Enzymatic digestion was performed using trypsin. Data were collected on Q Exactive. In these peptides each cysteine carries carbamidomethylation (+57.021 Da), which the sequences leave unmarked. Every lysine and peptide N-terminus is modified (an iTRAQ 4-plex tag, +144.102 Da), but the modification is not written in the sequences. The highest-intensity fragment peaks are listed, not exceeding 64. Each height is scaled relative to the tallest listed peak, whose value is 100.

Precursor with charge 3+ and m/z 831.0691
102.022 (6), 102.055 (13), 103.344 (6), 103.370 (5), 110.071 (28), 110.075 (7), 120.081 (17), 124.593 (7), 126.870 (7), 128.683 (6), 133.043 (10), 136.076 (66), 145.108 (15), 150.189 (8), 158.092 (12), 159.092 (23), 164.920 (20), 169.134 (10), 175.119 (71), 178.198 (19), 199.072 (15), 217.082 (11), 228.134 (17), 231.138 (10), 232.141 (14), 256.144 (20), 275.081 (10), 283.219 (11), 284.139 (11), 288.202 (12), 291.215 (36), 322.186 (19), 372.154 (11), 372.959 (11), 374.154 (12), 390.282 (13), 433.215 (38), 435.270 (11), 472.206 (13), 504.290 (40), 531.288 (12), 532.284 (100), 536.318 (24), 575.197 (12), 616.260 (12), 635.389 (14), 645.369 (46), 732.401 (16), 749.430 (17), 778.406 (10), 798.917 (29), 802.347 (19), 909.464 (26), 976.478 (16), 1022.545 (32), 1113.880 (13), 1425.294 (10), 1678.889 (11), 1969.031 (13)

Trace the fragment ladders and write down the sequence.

With a charge of 3+, the precursor at m/z 831.0691 amounts to 2490.185 Da as a neutral molecule.

Series: y; read from: C-terminus; start: water plus a proton (19.018):
y1 175.119: +156.101 = R
y2 322.186: +147.067 = F
y3 435.270: +113.084 = L/I
y4 536.318: +101.048 = T
y5 635.389: +99.071 = V
y6 749.430: +114.041 = N
y7 909.464: +160.034 = C(+57.02)
y8 1022.545: +113.081 = L/I
Step from the final y ion to the whole peptide (MH+): 1468.65 = an unassigned stretch

b-ion ladder, read starting at the N-terminus, from a single proton (1.007):
b1 232.141: +231.134 = S with the terminal +144.10
b3 433.215: +201.074 = tentatively N + S, order unknown
b4 532.284: +99.069 = V
b5 645.369: +113.085 = L/I
b6 732.401: +87.032 = S
b8 976.478: +244.077 = tentatively D + E, or M(+15.99) + P, order unknown

From b 976.478, y 1022.545 and the neutral mass: 493.18 = an unassigned stretch

Reading, N- to C-terminus: S[201.074 Da]VLS[244.077 Da][493.18 Da]LCNVTLFR (unresolved stretches are given as masses). L is written for L/I.

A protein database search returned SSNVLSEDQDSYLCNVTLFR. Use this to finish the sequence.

- SN: calculated 201.075, observed 201.074
- ED: calculated 244.070, observed 244.077
- QDSY: calculated 493.181, observed 493.18
Calculated mass 2490.182 Da; observed 2490.185 Da.

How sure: 99%
Matched peaks: 102.06 immonium E, 120.08 immonium F, 133.04 immonium C(cam), 136.08 immonium Y, 145.11 whole tag, 158.09 y1-NH3, 175.12 y1, 199.07 SE-H2O internal, 217.08 SE internal, 232.14 b1, 275.08 CN internal, 322.19 y2, 433.22 b3, 435.27 y3, 504.29 a4, 532.28 b4, 536.32 y4, 635.39 y5, 645.37 b5, 732.40 b6, 749.43 y6, 909.46 y7, 976.48 b8, 1022.55 y8